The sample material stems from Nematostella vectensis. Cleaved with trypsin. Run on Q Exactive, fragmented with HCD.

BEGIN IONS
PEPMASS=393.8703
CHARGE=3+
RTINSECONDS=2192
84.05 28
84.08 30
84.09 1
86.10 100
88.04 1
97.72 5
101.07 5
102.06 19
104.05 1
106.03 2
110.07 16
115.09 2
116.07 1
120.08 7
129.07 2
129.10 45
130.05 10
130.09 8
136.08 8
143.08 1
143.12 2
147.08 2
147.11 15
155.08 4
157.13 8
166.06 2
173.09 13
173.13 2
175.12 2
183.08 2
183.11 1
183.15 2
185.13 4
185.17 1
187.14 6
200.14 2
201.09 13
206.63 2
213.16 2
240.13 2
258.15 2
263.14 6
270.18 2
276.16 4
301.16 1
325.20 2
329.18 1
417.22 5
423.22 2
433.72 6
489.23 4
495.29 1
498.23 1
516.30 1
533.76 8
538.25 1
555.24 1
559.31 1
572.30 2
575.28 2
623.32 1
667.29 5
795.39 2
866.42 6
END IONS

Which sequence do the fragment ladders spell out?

For precursor m/z 393.8703 and charge 3+: neutral mass 1178.589 Da.

With water plus a proton (19.018) as the starting point, the y ladder from the C-terminus reads:
y1 147.11: +128.09 = K
y2 276.16: +129.05 = E
y3 423.22: +147.06 = F
y4 538.25: +115.03 = D
y5 667.29: +129.04 = E
y6 795.39: +128.10 = K
y7 866.42: +71.03 = A
Spacing between the final y ion and MH+: 313.18 = a gap, left open

These singly charged ions give only part of the sequence: [313.18]AKEDFEK.

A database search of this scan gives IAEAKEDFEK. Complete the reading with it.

Gap 313.18 -> IAE (313.164)
Calculated mass 1178.582 Da; observed 1178.589 Da.

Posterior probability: 0.99
Fragment ions: 147.11 y1, 276.16 y2, 423.22 y3, 538.25 y4, 667.29 y5, 795.39 y6, 866.42 y7, 433.72 y7^2+, 498.23 y8^2+, 533.76 y9^2+, 185.13 b2, 129.10 y1-H2O, 130.09 y1-NH3, 258.15 y2-H2O, 489.23 y8-H2O^2+, 495.29 b5-H2O, 157.13 a2, 173.09 int. AE-CO, 183.08 int. AE-H2O, 200.14 int. AK, 201.09 int. AE, 329.18 int. EAK, 84.05 E-H2O immonium, 84.08 K-NH3 immonium, 86.10 L/I immonium, 88.04 D immonium, 102.06 E immonium, 120.08 F immonium